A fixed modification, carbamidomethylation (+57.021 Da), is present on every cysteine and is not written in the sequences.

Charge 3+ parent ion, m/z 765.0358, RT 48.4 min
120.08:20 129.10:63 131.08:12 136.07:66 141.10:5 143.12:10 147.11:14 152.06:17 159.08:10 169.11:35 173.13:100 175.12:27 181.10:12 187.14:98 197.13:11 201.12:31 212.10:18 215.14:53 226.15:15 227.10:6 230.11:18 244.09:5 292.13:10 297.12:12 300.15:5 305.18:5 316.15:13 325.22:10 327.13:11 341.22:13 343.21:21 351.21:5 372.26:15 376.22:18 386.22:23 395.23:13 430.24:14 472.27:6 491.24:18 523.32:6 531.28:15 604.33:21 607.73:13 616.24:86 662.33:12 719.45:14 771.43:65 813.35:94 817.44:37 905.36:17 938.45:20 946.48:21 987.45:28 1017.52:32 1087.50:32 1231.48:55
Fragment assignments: 175.12 = y1, 187.14 = a2, 197.13 = b2-H2O, 215.14 = b2, 325.22 = internal-PVK, 327.13 = internal-PND, 343.21 = y3, 395.23 = internal-PPTV, 430.24 = y4, 531.28 = y5, 607.73 = y10-NH3 2+, 616.24 = y10 2+, 662.33 = y6, 813.35 = y14 2+, 905.36 = y7, 1231.48 = y10
Rank 1: TLEPVKPPTVPNDY(ph)MTSPAR
Conf.: probable
Elemental formula: C98H158N25O34PS; Theoretical neutral mass: 2292.0861 Da; Precursor error: -0.2 ppm; Intensity explained: 39%; Cleavages seen: 9 of 19; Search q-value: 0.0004; Protein's organism: Homo sapiens; Observed mass: 2292.086 Da; Residues whose order the peaks leave open: T1-L2, E3-K6, P7-V10, P11-D13, P18-A19

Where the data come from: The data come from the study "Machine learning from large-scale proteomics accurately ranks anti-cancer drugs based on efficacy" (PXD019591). Taxonomy: Homo sapiens. Conditions of this sample: material: cancer cell line. Digestion enzyme: trypsin. The experiment used Q Exactive Plus as its mass spectrometer.